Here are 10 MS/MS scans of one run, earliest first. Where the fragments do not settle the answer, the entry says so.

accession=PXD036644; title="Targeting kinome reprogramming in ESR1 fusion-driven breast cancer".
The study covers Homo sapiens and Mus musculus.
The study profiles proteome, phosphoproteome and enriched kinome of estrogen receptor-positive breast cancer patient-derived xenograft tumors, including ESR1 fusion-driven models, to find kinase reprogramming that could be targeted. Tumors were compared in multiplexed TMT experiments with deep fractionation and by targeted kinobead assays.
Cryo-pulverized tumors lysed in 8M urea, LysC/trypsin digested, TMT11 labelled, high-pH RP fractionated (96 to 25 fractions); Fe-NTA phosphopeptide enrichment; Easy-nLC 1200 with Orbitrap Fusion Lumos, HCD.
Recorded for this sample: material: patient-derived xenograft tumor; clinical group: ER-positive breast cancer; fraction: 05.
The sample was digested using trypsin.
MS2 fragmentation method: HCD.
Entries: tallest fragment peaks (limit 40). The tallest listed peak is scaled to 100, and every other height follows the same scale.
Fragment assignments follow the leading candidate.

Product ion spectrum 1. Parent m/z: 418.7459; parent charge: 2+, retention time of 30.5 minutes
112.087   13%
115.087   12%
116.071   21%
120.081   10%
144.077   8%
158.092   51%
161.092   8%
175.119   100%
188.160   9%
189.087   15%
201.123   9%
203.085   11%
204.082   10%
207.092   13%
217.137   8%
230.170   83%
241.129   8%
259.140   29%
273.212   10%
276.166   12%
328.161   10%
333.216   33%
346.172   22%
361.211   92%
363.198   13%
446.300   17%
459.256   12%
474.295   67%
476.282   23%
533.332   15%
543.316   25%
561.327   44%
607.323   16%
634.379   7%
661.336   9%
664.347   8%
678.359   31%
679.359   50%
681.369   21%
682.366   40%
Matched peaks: no ion series assigned
Best hit: unidentified

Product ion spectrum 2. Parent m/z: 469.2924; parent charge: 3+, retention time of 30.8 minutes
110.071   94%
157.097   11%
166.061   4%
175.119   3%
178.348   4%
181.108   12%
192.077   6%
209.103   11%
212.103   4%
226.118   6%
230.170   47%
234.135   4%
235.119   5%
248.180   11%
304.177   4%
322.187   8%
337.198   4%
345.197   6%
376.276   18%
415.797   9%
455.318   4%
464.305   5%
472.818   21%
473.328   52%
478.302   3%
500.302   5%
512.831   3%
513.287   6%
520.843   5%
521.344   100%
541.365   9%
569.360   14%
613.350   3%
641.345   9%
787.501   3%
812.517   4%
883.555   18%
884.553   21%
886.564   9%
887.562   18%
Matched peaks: no ion series assigned
Best hit: unknown

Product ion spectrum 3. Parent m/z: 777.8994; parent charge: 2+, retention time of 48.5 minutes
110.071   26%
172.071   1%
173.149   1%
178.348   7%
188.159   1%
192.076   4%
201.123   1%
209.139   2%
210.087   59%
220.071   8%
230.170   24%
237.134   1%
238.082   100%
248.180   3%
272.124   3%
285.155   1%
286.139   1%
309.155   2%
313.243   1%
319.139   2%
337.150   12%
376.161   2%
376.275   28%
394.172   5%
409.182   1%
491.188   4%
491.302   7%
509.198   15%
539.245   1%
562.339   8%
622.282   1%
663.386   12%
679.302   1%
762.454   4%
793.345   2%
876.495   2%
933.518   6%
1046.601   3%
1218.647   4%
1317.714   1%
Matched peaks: no ion series assigned
Best hit: unidentified

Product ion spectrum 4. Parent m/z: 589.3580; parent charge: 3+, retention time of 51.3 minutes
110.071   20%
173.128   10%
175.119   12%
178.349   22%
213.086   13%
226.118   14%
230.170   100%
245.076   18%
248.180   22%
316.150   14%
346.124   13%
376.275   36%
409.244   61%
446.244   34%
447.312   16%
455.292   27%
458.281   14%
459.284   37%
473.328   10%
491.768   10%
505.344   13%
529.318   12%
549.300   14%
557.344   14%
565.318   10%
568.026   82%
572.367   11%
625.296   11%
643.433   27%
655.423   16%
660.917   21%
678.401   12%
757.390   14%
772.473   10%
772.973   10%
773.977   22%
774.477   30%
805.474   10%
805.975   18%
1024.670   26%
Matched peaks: no ion series assigned
Best hit: unassigned

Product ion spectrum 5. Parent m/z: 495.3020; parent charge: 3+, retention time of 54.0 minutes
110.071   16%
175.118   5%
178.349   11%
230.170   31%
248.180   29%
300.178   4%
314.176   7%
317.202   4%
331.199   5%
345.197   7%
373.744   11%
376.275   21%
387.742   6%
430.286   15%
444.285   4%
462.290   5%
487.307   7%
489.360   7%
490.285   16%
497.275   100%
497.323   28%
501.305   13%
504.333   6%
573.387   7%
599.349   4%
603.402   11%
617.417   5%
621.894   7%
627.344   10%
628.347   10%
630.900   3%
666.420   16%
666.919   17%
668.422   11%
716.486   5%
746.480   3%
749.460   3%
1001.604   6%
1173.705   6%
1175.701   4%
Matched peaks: no ion series assigned
Best hit: no reliable match

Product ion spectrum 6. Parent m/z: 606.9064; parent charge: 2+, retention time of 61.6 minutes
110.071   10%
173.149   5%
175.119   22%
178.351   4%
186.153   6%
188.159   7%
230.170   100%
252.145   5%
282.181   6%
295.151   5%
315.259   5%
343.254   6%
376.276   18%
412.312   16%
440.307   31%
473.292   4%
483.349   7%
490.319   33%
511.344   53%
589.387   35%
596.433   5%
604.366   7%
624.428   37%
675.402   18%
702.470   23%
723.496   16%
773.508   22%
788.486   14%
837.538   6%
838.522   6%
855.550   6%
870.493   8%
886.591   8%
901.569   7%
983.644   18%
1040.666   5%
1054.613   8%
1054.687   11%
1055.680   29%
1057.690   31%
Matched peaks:
230.170	whole tag
282.181	internal PLA
315.259	a1
343.254	b1
376.276	y1
412.312	a2
440.307	b2
473.292	y2-NH3
490.319	y2
589.387	y3
596.433	a4
624.428	b4
723.496	b5
773.508	y5
837.538	b6
Best hit: [+229.1629]-LPLAVNK[+229.1629]
Confidence: 0.45
Close rivals: [+229.1629]-LPALVNK[+229.1629] (confidence 0.15); none of these (confidence 0.40)

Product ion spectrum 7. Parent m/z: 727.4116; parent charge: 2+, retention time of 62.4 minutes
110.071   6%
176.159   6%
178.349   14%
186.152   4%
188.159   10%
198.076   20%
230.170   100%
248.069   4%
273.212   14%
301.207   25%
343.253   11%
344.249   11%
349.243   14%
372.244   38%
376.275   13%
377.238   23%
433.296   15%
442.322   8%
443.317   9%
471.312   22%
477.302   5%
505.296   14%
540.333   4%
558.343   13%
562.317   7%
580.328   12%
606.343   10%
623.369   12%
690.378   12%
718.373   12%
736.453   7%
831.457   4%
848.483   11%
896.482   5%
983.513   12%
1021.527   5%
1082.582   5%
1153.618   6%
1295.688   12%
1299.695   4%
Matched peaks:
230.170	whole tag
343.253	b1
376.275	y1
443.317	a2
471.312	b2
540.333	b3-H2O
558.343	b3
896.482	y5
983.513	y6
Best hit: [+229.1629]-LQSDLEYK[+229.1629]
Confidence: 0.30
Close rivals: none of these (confidence 0.70)

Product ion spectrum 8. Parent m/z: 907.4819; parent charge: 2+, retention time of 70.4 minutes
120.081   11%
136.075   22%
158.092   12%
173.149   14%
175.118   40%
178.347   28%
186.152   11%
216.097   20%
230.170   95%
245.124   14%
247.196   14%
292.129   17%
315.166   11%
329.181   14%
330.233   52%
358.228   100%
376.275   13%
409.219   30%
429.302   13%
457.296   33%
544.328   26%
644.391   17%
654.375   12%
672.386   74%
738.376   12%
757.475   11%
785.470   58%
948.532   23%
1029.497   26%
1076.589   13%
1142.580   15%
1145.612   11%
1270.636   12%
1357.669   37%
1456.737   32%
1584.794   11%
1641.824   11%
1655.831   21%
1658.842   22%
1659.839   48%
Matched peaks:
120.081	imm F
136.075	imm Y
158.092	y1-NH3
175.118	y1
216.097	internal SQ
230.170	whole tag
315.166	internal VSQ
330.233	a1
358.228	b1
429.302	a2
457.296	b2
544.328	b3
644.391	a4
654.375	b4-H2O
672.386	b4
738.376	y6
1456.737	y12
Best hit: [+229.1629]-QVSQTRFYVAETR
Confidence: 0.50
Close rivals: none of these (confidence 0.50)

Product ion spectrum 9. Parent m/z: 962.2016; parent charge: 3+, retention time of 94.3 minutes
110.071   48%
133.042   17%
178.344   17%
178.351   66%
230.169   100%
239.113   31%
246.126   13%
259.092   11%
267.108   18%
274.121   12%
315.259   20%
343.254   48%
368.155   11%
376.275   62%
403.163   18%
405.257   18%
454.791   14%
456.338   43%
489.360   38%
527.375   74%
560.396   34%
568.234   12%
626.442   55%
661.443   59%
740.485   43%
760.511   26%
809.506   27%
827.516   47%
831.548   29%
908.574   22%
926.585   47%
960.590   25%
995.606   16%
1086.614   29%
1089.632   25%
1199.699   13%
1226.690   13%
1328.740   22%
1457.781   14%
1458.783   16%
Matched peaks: no ion series assigned
Best hit: no reliable match

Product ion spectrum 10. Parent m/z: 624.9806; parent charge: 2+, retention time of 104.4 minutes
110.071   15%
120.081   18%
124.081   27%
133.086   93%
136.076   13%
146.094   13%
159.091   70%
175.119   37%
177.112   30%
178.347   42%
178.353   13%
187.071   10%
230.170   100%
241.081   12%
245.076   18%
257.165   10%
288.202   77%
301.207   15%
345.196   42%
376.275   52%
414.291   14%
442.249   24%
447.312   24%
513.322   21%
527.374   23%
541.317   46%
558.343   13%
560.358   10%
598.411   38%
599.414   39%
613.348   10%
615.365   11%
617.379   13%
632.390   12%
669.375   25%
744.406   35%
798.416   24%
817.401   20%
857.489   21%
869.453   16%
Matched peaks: no ion series assigned
Best hit: none found